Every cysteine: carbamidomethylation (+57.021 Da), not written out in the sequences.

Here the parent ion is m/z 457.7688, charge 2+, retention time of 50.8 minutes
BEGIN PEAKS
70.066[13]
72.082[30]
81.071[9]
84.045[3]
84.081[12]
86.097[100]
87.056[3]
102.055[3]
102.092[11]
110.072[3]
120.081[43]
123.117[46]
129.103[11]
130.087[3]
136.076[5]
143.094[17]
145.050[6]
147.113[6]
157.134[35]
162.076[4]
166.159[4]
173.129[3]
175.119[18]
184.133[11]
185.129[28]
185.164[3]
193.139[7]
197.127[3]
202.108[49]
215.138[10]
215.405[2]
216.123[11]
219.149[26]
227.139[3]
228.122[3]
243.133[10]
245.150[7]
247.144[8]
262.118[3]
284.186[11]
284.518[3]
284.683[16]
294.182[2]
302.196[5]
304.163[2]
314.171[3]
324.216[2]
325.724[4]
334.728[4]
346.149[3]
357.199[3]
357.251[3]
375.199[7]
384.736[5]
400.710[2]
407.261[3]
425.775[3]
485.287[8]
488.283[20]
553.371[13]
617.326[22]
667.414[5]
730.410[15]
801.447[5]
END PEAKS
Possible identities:
1. LAIELAER 99%
Modifications: none
Elemental formula: C40H71N11O13
Error: -0.3 ppm
Cleavages seen: 7 of 7
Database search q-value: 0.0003
Taxon: Ectocarpus siliculosus
Explained peaks:
84.045 → immonium E-H2O
86.097 → immonium L/I
102.055 → immonium E
157.134 → a2
175.119 → y1
185.129 → b2
304.163 → y2
314.171 → internal AIE
357.199 → y6-NH3²⁺
375.199 → y3
488.283 → y4
617.326 → y5
730.410 → y6
801.447 → y7

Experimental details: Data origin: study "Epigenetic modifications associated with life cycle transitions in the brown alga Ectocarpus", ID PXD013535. The sample is from Ectocarpus siliculosus. Sample conditions: strain: Ec32; material: histones from isolated nuclei; extract: acid-extracted histones, SDS-PAGE gel band, protease digest. Proteins were cut into peptides with trypsin. Fragmentation was carried out by HCD, with Q Exactive HF-X as the instrument.